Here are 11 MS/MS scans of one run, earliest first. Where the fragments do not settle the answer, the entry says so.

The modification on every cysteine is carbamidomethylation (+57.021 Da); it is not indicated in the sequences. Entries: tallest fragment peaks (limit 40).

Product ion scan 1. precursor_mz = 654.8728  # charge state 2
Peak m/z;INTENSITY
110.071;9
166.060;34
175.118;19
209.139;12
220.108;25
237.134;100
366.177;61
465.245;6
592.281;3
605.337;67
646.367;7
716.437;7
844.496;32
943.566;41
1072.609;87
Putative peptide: VHEVQQTIAKR, secure
Assigned peaks:
175.12  y1 +R
716.44  y6
844.50  y7 +Q
943.57  y8 +V
1072.61  y9 +E
605.34  y10^2+ +H
237.13  b2 +VH
366.18  b3 +E
465.25  b4 +V
209.14  a2
110.07  immonium H

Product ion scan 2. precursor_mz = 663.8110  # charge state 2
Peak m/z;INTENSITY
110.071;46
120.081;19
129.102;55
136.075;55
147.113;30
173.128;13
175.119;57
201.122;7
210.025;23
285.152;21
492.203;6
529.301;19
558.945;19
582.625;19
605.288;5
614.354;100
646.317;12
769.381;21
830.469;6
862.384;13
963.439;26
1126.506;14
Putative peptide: VTYTEQLSDDR, secure
Assigned peaks:
175.12  y1 +R
492.20  y4 +SDD
605.29  y5 +L
862.38  y7 +EQ
963.44  y8 +T
1126.51  y9 +Y
201.12  b2 +VT
173.13  a2
136.08  immonium Y

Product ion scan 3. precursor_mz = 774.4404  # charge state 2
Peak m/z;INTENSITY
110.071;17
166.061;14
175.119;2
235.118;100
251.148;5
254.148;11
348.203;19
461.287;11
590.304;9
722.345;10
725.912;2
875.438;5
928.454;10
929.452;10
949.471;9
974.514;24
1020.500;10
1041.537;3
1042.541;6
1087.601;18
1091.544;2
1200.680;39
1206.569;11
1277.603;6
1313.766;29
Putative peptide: PHILIVEDETIIR, secure
Assigned peaks:
175.12  y1 +R
875.44  y7
974.51  y8 +V
1087.60  y9 +I
1200.68  y10 +L
1313.77  y11 +I
725.91  y12^2+ +H
235.12  b2 +PH
348.20  b3 +I
461.29  b4 +L
251.15  internal-HI
110.07  immonium H

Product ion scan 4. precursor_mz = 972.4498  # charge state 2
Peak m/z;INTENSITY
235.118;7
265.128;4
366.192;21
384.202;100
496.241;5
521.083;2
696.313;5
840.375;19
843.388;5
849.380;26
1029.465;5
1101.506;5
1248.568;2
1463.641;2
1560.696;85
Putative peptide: FVHPDTFAWFAEEGYK, probable
Assigned peaks:
496.24  y4
696.31  y6 +AE
843.39  y7 +F
1029.47  y8 +W
1463.64  y12
1560.70  y13 +P
849.38  y14^2+ +H
384.20  b3 +FVH
1101.51  b9
1248.57  b10 +F
840.38  y14-H2O^2+
366.19  b3-H2O
235.12  internal-HP

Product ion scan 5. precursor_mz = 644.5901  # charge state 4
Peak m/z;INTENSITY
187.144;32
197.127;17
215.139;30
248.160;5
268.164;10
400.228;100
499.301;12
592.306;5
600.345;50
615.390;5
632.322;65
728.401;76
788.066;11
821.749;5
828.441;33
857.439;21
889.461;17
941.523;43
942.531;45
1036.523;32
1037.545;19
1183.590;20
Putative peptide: ITAAFGFKADTLGVFFEKPGTETK, probable
Assigned peaks:
248.16  y2 +TK
632.32  y6
889.46  y8 +EK
1036.52  y9 +F
1183.59  y10 +F
592.31  y10^2+
215.14  b2 +IT
197.13  b2-H2O
268.16  b3-H2O
187.14  a2
Probably mixed in: GVVKDITDIMEGATVPGAR/3 at m/z 643.67, with y4 400.23, y5 499.30, y6 600.35, y8 728.40, b8 828.44, b9 941.52

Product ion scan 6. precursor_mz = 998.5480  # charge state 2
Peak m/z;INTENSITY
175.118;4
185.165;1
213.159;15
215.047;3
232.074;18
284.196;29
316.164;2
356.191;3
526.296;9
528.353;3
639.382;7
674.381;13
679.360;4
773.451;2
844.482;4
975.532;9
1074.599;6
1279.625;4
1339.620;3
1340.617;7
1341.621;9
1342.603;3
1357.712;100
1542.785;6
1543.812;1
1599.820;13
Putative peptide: VLALGGQPGEVMAVGSELIR, secure
Assigned peaks:
175.12  y1 +R
674.38  y6
773.45  y7 +V
844.48  y8 +A
975.53  y9 +M
1074.60  y10 +V
1357.71  y13 +PGE
679.36  y13^2+
1542.79  y15 +GQ
1599.82  y16 +G
213.16  b2 +VL
284.20  b3 +A
639.38  b7
185.17  a2
356.19  internal-LGGQ

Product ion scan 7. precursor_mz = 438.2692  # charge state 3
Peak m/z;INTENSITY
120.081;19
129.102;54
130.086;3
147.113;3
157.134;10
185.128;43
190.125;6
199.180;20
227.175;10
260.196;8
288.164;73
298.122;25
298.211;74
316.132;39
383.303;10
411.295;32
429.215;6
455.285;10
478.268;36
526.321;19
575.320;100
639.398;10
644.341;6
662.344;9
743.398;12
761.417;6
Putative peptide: IALILDVPSMLK, secure
Assigned peaks:
147.11  y1 +K
260.20  y2 +L
478.27  y4 +SM
575.32  y5 +P
288.16  y5^2+
185.13  b2 +IA
298.21  b3 +L
411.30  b4 +I
129.10  y1-H2O
130.09  y1-NH3
157.13  a2
383.30  a4
199.18  internal-LI-CO
227.18  internal-LI
298.12  internal-PSM-H2O
316.13  internal-PSM
429.22  internal-PSML
455.29  internal-LILD

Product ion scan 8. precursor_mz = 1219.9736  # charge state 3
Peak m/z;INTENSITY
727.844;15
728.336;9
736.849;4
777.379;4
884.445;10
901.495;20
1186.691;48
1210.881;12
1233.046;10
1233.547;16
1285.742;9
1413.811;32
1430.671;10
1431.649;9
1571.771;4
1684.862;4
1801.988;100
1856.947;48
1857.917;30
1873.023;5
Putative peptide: QRPWYGAAANAGQTVLTAPYQGAVGGLMVTIATPVK, uncertain
Assigned peaks:
1186.69  y12
1285.74  y13 +V
1413.81  y15 +GA
1801.99  y18 +PYQ
901.50  y18^2+
1873.02  y19 +A
736.85  b14^2+
1571.77  b15 +V
1684.86  b16 +L
1856.95  b18 +TA
727.84  b14-H2O^2+
728.34  b14-NH3^2+
777.38  b15-H2O^2+
884.45  b17-H2O^2+

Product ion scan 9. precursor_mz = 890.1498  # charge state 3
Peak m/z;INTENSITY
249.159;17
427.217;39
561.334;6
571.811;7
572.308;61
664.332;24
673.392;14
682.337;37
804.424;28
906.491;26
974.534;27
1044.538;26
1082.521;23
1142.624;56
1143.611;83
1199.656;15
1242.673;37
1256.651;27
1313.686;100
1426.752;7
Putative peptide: PDLTPASPPPAVVIGGGPAGLMAAEALAK, probable
Assigned peaks:
673.39  y7
804.42  y8 +M
974.53  y10 +GL
1142.62  y12 +PA
571.81  y12^2+
1199.66  y13 +G
1256.65  y14 +G
1313.69  y15 +G
1426.75  y16 +I
427.22  b4
682.34  b7 +PAS
1044.54  b11
1143.61  b12 +V
1242.67  b13 +V
664.33  b7-H2O

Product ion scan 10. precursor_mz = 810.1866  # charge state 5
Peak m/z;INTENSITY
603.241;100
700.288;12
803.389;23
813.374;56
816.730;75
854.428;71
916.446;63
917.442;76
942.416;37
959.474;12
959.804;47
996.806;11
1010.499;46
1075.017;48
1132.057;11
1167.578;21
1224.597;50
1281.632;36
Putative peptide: MQDLDPIETQEWLDALESVLDKEGEDRAHYLMTR, probable
Assigned peaks:
803.39  y13^2+
917.44  y15^2+ +LD
1010.50  y17^2+ +SV
1075.02  y18^2+ +E
1224.60  y21^2+ +DAL
816.73  y21^3+
854.43  y22^3+ +L
916.45  y23^3+ +W
959.47  y24^3+ +E
603.24  b5
700.29  b6 +P
813.37  b7 +I
942.42  b8 +E

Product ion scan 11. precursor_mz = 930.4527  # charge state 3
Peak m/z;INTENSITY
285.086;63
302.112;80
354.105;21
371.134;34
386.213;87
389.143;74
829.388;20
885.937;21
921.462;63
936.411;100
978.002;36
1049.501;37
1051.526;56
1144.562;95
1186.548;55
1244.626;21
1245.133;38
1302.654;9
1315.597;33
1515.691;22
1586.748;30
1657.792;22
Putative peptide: WDSLGEFLALAASLEHLGNTYDNPR, secure
Assigned peaks:
386.21  y3 +NPR
936.41  y8
1049.50  y9 +L
1186.55  y10 +H
1315.60  y11 +E
1515.69  y13 +SL
1586.75  y14 +A
1657.79  y15 +A
829.39  y15^2+
885.94  y16^2+ +L
921.46  y17^2+ +A
978.00  y18^2+ +L
1051.53  y19^2+ +F
1144.56  y21^2+ +GE
1244.63  y23^2+ +SL
302.11  b2 +WD
389.14  b3 +S
371.13  b3-H2O
1245.13  y23^2+ isotope

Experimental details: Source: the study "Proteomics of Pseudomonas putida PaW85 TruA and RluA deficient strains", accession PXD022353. Sampled organism(s): Pseudomonas putida KT2440. Sample conditions: strain: PaW85 (KT2440 isogenic); material: whole cells; genotype: rluA deletion; medium: M9 glucose + casamino acids; time: mid-log phase. The peptides result from digestion with trypsin. MS instrument: LTQ Orbitrap XL.